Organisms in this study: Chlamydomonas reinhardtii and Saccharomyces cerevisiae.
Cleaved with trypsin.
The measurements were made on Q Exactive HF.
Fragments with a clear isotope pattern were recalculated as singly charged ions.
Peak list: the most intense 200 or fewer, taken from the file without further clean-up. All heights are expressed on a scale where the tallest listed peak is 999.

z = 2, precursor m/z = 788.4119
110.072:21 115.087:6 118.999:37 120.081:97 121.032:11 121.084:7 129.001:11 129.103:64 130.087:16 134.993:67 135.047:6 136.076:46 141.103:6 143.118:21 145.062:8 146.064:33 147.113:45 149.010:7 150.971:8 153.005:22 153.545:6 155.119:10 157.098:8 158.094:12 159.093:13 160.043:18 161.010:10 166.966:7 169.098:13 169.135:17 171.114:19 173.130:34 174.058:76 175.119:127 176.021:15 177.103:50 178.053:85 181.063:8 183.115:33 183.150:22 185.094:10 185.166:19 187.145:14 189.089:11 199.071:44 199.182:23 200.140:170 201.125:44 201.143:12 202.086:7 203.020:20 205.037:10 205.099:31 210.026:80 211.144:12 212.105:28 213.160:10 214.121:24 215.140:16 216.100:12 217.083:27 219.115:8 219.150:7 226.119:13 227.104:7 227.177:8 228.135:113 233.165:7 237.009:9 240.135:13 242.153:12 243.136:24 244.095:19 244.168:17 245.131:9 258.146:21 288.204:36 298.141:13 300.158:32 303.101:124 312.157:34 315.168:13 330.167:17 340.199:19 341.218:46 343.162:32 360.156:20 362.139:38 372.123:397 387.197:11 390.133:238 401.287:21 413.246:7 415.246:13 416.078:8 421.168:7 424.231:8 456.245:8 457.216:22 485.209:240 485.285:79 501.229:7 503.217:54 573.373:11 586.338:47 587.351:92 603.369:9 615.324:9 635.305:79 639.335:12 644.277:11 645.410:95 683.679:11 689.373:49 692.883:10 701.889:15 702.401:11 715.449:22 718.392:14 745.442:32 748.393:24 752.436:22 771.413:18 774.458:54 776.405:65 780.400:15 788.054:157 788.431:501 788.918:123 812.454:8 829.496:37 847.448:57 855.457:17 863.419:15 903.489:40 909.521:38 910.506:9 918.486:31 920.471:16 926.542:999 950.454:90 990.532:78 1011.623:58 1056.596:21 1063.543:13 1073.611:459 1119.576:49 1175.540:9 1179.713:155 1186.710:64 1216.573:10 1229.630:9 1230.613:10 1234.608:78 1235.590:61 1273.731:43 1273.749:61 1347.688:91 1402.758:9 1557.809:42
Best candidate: (+42.01)-MESLFPNKGEIIR
Certainty: 0.99
Modified residues: acetylation on the N-terminus; Chemical formula: C70H114N18O21S; Theoretical neutral mass: 1574.8127 Da; Explained intensity: 47%; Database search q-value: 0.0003; Taxon: Saccharomyces cerevisiae; Residues whose order the peaks leave open: G9-E10
Explained peaks:
- 120.081: F immonium
- 121.084: F immonium isotope
- 146.064: a1
- 158.094: y1-NH3
- 173.130: internal SL-CO
- 174.058: b1
- 175.119: y1
- 183.115: internal SL-H2O
- 189.089: internal ES-CO
- 199.071: internal ES-H2O
- 199.182: internal II-CO
- 201.125: internal SL
- 212.105: internal PN
- 215.140: internal EI-CO
- 217.083: internal ES
- 227.177: internal II
- 243.136: internal EI
- 245.131: internal FP
- 288.204: y2
- 300.158: internal GEI
- 303.101: b2
- 312.157: internal ESL-H2O
- 315.168: internal KGE
- 330.167: internal ESL
- 340.199: internal PNK
- 362.139: a3
- 372.123: b3-H2O
- 390.133: b3
- 401.287: y3
- 415.246: y7++
- 485.209: b4-H2O
- 503.217: b4
- 587.351: y5
- 692.883: y12-H2O++
- 701.889: y12++
- 715.449: y6
- 829.496: y7
- 909.521: y8-NH3
- 926.542: y8
- 1073.611: y9
- 1175.540: b10
- 1273.731: y11
- 1402.758: y12